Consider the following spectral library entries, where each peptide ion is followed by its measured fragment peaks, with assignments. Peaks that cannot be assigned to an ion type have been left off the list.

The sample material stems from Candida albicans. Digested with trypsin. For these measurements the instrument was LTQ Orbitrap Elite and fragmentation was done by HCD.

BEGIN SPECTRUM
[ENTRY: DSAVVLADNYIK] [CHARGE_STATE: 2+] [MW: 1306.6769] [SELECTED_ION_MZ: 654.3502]
m_z = 129.103; rel = 382; annotation = y1-H2O
m_z = 130.087; rel = 166; annotation = y1-NH3
m_z = 136.076; rel = 768; annotation = Imm-Y
m_z = 143.119; rel = 248; annotation = int. AV-CO
m_z = 147.114; rel = 300; annotation = y1
m_z = 171.114; rel = 250; annotation = int. AV
m_z = 185.057; rel = 507; annotation = b2-H2O
m_z = 185.166; rel = 188; annotation = int. VL-CO
m_z = 203.067; rel = 143; annotation = b2
m_z = 213.161; rel = 154; annotation = int. VL
m_z = 256.094; rel = 1000; annotation = b3-H2O
m_z = 258.147; rel = 115; annotation = int. SAV
m_z = 260.198; rel = 122; annotation = y2
m_z = 274.105; rel = 695; annotation = b3
m_z = 301.117; rel = 95; annotation = int. ADN
m_z = 345.179; rel = 113; annotation = a4
m_z = 357.216; rel = 96; annotation = int. SAVV
m_z = 373.174; rel = 345; annotation = b4
m_z = 391.199; rel = 103; annotation = int. NYI
m_z = 537.308; rel = 115; annotation = y4
m_z = 723.372; rel = 255; annotation = y6
m_z = 836.457; rel = 334; annotation = y7
m_z = 935.525; rel = 366; annotation = y8
END SPECTRUM
How sure: firm

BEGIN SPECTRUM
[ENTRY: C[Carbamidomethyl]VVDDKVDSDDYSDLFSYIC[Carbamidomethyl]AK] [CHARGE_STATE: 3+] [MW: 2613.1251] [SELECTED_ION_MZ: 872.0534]
m_z = 120.082; rel = 365; annotation = Imm-F
m_z = 129.103; rel = 261; annotation = y1-H2O
m_z = 130.087; rel = 106; annotation = y1-NH3
m_z = 133.044; rel = 154; annotation = a1
m_z = 136.076; rel = 584; annotation = Imm-Y
m_z = 147.114; rel = 164; annotation = y1
m_z = 201.124; rel = 143; annotation = y2-NH3
m_z = 218.151; rel = 89; annotation = y2
m_z = 229.119; rel = 321; annotation = int. DL
m_z = 232.113; rel = 1000; annotation = a2
m_z = 251.104; rel = 111; annotation = int. YS
m_z = 260.108; rel = 469; annotation = b2
m_z = 359.179; rel = 90; annotation = b3
m_z = 378.182; rel = 399; annotation = y3
m_z = 491.271; rel = 173; annotation = y4
m_z = 654.333; rel = 136; annotation = y5
m_z = 741.364; rel = 385; annotation = y6
m_z = 888.433; rel = 354; annotation = y7
m_z = 1116.542; rel = 90; annotation = y9
m_z = 1203.578; rel = 113; annotation = y10
m_z = 1248.510; rel = 129; annotation = b11
END SPECTRUM
How sure: firm